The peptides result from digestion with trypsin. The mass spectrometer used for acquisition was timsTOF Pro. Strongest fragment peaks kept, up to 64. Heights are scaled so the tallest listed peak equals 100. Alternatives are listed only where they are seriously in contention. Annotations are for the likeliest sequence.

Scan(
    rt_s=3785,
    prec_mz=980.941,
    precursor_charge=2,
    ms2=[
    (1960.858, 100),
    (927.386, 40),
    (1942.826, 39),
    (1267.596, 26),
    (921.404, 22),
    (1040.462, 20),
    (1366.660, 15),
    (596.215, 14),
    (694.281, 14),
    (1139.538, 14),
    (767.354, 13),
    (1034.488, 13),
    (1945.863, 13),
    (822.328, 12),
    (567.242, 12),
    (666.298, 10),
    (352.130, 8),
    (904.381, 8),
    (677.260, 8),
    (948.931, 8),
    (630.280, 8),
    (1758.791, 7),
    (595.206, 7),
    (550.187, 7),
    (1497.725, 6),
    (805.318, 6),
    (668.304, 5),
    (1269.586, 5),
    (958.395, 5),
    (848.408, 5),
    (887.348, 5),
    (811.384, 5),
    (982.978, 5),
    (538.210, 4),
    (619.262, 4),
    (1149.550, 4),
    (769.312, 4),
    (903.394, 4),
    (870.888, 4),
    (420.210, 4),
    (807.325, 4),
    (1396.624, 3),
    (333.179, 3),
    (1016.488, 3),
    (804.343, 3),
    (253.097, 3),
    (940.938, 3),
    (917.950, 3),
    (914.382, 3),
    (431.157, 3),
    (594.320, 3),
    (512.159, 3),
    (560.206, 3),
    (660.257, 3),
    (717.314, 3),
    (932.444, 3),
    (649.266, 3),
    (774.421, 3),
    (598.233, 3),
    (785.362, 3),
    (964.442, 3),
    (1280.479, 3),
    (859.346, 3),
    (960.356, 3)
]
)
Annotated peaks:
  333.179 y3
  420.210 y4
  567.242 y5
  666.298 y6
  767.354 y7
  927.386 y8
  1040.462 y9
  1139.538 y10
  1267.596 y11
  1366.660 y12
  352.130 b3
  595.206 b5
  694.281 b6
  822.328 b7
  921.404 b8
  1034.488 b9
  630.280 b6-CH4SO
  677.260 b6-NH3
  805.318 b7-NH3
  903.394 b8-H2O
  904.381 b8-NH3
  1016.488 b9-H2O
  1960.858 prec
Proposed peptides: {"GFM[Oxidation]NEVQVIC[Carbamidomethyl]TVM[Oxidation]SADK": "99%"}
Chemical formula: C81H133N21O29S3
Share of listed intensity explained: 64%
Cleavages seen: 11 of 16
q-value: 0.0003
Measured neutral mass: 1959.867 Da
Residues whose order the peaks leave open: G1-M3, N4-E5, A15-K17